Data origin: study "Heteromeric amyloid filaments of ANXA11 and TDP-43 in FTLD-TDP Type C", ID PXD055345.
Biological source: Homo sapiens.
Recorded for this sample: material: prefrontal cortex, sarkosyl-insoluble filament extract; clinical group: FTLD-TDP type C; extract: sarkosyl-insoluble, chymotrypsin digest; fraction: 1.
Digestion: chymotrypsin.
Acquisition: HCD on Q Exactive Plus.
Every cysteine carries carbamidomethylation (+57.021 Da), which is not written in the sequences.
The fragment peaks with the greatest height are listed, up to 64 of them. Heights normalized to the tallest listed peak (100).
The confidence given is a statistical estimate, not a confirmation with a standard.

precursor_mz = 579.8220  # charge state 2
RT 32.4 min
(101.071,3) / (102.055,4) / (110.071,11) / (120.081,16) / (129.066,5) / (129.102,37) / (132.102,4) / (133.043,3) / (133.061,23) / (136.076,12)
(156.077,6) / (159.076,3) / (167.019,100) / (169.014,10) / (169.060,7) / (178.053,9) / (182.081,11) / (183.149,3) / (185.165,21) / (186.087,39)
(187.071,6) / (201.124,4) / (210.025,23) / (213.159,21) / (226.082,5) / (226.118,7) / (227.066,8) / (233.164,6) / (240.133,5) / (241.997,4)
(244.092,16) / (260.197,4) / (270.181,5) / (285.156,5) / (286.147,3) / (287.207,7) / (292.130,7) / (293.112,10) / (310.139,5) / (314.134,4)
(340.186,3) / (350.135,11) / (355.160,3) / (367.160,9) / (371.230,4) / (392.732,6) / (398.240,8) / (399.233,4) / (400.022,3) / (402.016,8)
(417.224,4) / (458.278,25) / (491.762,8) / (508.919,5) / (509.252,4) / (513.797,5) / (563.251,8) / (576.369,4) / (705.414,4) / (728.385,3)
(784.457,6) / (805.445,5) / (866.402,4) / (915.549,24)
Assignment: DQPLEKSTKL
How sure: 99%
Competing matches: none
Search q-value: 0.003
Organism: Homo sapiens
Stretches of unproven order: D1-Q2, P3-L4, K6-T8
Peak labels:
m/z 132.10: y1
m/z 260.20: y2
m/z 576.37: y5
m/z 705.41: y6
m/z 915.55: y8
m/z 458.28: y8++
m/z 244.09: b2
m/z 513.80: y9-NH3++
m/z 226.08: b2-H2O
m/z 227.07: b2-NH3
m/z 101.07: Imm-Q
m/z 102.06: Imm-E